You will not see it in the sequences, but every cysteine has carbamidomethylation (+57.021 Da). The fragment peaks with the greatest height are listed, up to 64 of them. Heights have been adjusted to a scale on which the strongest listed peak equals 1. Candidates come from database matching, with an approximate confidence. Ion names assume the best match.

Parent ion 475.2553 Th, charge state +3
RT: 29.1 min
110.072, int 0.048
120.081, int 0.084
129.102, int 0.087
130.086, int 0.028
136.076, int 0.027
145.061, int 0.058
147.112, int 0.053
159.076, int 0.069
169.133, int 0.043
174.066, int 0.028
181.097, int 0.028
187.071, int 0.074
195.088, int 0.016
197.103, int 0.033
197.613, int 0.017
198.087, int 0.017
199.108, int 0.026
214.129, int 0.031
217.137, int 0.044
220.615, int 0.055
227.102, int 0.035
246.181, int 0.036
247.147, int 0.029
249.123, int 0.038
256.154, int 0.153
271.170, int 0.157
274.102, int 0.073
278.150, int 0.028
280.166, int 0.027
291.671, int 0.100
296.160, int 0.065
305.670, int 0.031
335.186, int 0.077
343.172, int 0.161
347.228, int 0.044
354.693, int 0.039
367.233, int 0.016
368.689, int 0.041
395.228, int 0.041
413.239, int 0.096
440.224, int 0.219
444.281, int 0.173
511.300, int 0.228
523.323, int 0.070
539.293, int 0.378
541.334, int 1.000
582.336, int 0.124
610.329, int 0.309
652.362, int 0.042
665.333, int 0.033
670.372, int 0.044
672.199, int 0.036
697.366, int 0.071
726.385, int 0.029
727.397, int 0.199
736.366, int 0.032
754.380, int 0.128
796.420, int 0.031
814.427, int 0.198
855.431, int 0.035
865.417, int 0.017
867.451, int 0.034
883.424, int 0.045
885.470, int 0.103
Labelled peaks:
- 541.334: y5
- 539.293: b5
- 610.329: b6
- 511.300: a5
- 440.224: b4
- 727.397: y7
- 814.427: y8
- 444.281: y4
- 343.172: b3
- 271.170: y5^2
- 754.380: b8
- 582.336: a6
- 885.470: y9
- 129.102: y1-H2O
- 187.071: internal GE
- 274.102: internal SGE
- 697.366: b7
- 523.323: y5-H2O
- 159.076: internal AS
- 296.160: internal PPT
- 145.061: internal SG
- 220.615: b4^2
- 147.112: y1
- 883.424: b9
- 670.372: y6
- 347.228: y3
- 652.362: y6-H2O
- 368.689: b8-H2O^2
- 395.228: internal PPTV
- 246.181: y2
- 227.102: internal EP
- 855.431: a9
- 867.451: y9-H2O
- 197.103: b2-NH3
- 736.366: b8-H2O
- 214.129: b2
- 796.420: y8-H2O
- 305.670: b6^2
- 726.385: a8
- 130.086: y1-NH3
- 278.150: internal PPT-H2O
- 181.097: internal PT-H2O
- 199.108: internal PT
- 865.417: b9-H2O
Best candidate: GREPVASGEPPTVK
Conf.: 0.99
Competing matches: none found
PTMs: none; Theoretical neutral mass: 1422.7467 Da; Mass error: -1.8 ppm; Share of listed intensity explained: 83%; Source protein: Beta-taxilin (TXLNB, Q8N3L3); Residues: 110-123

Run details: The sample is from Homo sapiens. These are HCD spectra.